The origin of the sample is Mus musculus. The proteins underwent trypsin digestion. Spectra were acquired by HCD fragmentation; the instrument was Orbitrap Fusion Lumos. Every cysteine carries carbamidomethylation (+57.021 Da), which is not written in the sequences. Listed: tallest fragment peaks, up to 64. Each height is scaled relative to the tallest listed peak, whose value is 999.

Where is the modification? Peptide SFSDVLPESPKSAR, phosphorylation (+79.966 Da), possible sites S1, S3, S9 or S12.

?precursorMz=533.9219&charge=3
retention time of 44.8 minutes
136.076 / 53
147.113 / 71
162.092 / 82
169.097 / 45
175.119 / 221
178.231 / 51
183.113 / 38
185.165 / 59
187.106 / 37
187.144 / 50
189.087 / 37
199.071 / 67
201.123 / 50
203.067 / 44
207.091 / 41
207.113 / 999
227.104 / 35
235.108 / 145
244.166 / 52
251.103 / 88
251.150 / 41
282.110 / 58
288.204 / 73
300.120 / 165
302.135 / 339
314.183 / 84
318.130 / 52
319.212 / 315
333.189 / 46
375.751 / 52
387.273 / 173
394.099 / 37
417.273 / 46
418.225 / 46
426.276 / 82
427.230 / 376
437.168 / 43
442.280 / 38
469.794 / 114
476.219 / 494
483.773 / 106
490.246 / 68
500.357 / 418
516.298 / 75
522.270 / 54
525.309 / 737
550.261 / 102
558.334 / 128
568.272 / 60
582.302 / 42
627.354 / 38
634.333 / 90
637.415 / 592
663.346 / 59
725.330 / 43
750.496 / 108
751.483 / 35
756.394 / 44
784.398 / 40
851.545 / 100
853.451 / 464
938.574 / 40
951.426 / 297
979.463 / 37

Modification site S9, peptide SFSDVLPES(ph)PKSAR. Putting the modification on S9 matches y(3) at 333.189 and y(5) at 558.334; putting it on S12 does not. The observation of y(8)++ at 476.219, y(6) at 725.330 and y(8) at 951.426 is consistent with S9 and inconsistent with S3. The site that agrees with b(2) at 235.108, y(8)++ at 476.219 and y(8) at 951.426 is S9 and not S1.

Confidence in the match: 99%
Peak annotations: 175.12: y(1); 203.07: int SD; 207.11: a(2); 227.10: int PE; 235.11: b(2); 302.14: int SDV; 314.18: y(6)-H3PO4++; 333.19: y(3); 394.10: int PES(ph); 427.23: y(8)-H3PO4++; 437.17: b(4); 476.22: y(8)++; 483.77: y(9)-H3PO4++; 558.33: y(5); 627.35: y(6)-H3PO4; 634.33: y(12)-H3PO4++; 725.33: y(6); 756.39: y(7)-H3PO4; 853.45: y(8)-H3PO4; 951.43: y(8)